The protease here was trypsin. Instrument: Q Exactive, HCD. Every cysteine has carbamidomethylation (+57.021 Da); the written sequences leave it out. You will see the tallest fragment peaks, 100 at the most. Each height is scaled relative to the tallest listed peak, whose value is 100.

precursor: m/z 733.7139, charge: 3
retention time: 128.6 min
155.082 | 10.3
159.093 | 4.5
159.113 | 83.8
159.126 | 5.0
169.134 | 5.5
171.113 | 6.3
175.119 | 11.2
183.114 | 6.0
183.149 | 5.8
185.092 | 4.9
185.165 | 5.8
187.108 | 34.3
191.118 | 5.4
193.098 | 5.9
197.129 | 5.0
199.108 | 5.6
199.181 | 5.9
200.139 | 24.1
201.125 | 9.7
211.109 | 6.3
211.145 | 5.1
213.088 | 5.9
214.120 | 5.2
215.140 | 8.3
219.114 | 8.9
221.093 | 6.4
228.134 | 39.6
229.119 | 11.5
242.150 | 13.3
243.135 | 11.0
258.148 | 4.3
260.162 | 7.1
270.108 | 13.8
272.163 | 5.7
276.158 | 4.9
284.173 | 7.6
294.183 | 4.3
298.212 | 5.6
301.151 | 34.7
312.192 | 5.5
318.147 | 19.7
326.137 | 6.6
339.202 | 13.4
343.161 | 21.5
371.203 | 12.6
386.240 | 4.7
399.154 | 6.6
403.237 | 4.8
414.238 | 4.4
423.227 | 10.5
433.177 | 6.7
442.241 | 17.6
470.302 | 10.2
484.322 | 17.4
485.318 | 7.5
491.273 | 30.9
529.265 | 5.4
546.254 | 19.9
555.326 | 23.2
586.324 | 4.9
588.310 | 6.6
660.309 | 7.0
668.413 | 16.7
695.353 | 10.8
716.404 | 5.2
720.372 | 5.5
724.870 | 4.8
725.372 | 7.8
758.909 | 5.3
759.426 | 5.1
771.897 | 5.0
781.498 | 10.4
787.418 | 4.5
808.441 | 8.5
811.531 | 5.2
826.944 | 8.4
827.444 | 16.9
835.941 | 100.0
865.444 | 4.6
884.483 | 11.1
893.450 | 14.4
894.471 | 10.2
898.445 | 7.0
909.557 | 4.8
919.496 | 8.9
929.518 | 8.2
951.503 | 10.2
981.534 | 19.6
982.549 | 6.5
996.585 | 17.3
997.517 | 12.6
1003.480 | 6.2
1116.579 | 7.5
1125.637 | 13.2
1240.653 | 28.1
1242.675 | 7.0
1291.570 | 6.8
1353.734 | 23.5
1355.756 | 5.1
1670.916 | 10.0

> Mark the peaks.
ion	m/z
y2	284.173
y3	371.203
y4	442.241
y5	555.326
y6	668.413
y7	781.498
y8	909.557
y9	996.585
y10	1125.637
y11	1240.653
y12	1353.734
y13(2+)	758.909
y14(2+)	787.418
y15(2+)	835.941
y16(2+)	893.450
b2	187.108
b3	301.151
b4	414.238
b5	529.265
y15-H2O(2+)	826.944
y15-NH3(2+)	827.444
a2	159.113
a4	386.240
int. PG	155.082
int. DP-CO	185.092
int. GY-CO	193.098
int. NL-CO	200.139
int. LD-CO	201.125
int. DP	213.088
int. VN	214.120
int. GY	221.093
int. NL	228.134
int. LD	229.119
int. QL	242.150
int. DPG	270.108
int. LAS	272.163
int. ILA	298.212
int. PGY	318.147
int. NLD	343.161
int. PGYLD	546.254

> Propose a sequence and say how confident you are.
SVNLDPGYLDESQLILASHK
Assignment confidence: 0.99

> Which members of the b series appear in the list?
b2, b3, b4 and b5.

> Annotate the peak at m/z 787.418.
mz=787.418; ion=y14(2+); description=the last 14 residues (GYLDESQLILASHK), charge 2+

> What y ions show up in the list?
y2, y3, y4, y5, y6, y7, y8, y9, y10, y11, y12, y13, y14, y15 and y16.

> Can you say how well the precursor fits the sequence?
The m/z calculates to 733.7146, so the error is -0.9 ppm.